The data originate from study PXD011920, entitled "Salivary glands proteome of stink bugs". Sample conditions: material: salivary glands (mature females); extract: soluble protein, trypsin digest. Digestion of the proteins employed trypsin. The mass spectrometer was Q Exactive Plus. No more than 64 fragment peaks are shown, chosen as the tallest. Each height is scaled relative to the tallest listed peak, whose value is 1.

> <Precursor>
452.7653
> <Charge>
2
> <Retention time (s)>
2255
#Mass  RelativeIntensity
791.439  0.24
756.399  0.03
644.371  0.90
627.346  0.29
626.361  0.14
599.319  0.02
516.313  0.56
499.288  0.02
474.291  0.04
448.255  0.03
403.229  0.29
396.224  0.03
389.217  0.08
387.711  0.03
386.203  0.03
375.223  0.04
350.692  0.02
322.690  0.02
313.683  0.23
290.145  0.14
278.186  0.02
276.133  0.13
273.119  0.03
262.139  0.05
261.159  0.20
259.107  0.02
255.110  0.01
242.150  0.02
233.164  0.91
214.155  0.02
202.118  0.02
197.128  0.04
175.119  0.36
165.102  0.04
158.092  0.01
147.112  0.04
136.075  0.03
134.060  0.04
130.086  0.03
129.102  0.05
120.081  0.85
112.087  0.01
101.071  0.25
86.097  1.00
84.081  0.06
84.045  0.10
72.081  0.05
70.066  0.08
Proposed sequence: LFQILDR
Certainty: 50%
Alternatives: LFQLLDR - 50%
These differ only by I and L, which have the same mass.
Assignments for the leading candidate:
| m/z | ion |
|---|---|
| 84.045 | Imm-Q-NH3 |
| 86.097 | Imm-L/I |
| 101.071 | Imm-Q |
| 112.087 | Imm-R-NH3 |
| 120.081 | Imm-F |
| 158.092 | y1-NH3 |
| 175.119 | y1 |
| 214.155 | internal QI-CO |
| 233.164 | a2 |
| 242.150 | internal QI |
| 261.159 | b2 |
| 273.119 | y2-NH3 |
| 276.133 | internal FQ |
| 290.145 | y2 |
| 313.683 | y5-H2O++ |
| 322.690 | y5++ |
| 386.203 | y3-NH3 |
| 387.711 | y6-NH3++ |
| 389.217 | b3 |
| 396.224 | y6++ |
| 403.229 | y3 |
| 499.288 | y4-NH3 |
| 516.313 | y4 |
| 626.361 | y5-H2O |
| 627.346 | y5-NH3 |
| 644.371 | y5 |
| 791.439 | y6 |